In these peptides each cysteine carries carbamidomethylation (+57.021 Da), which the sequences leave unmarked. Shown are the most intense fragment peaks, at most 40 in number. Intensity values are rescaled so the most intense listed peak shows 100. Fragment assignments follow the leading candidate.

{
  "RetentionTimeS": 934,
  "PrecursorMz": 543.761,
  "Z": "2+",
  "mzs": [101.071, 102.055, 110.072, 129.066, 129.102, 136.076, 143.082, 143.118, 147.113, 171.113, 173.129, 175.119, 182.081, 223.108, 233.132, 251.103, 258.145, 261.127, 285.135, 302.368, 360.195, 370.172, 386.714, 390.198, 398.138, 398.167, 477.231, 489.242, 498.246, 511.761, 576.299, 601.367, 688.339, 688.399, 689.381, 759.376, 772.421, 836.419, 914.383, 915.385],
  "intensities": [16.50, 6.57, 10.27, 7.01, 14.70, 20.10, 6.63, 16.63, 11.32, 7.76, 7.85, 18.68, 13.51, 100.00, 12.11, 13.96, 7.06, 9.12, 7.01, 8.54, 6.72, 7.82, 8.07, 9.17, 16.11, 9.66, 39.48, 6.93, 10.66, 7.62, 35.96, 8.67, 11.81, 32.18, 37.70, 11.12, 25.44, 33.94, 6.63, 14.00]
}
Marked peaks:
ion	m/z
y1	147.11
y3	390.20
y4	477.23
y5	576.30
y6	689.38
y7	836.42
b2	251.10
b3	398.14
y1-H2O	129.10
y2-H2O	258.15
y7-CH4SO	772.42
a2	223.11
precursor-CH4SO 2+	511.76
internal-M(+15.99)L-CO	233.13
internal-M(+15.99)L	261.13
internal-M(+15.99)LV	360.20
immonium E	102.06
immonium Y	136.08
Candidate: SYM(+15.99)LVSNEK (prob. 99%)
Modified residues: oxidation on M3; Elemental formula: C46H75N11O17S; Monoisotopic mass: 1085.5063 Da; Intensity explained: 62%; Protein: Class I SAM-dependent methyltransferase (JBJ86_11910, A0AAN5PI54); Location: 3-11; Neutral mass: 1085.507 Da; Termini: one end was not made by the enzyme; Order taken from the database: S1-Y2, N7-E8

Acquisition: Sample origin: Legionella pneumophila. Proteins were digested with trypsin. Precursors were fragmented using HCD; instrument: Q Exactive.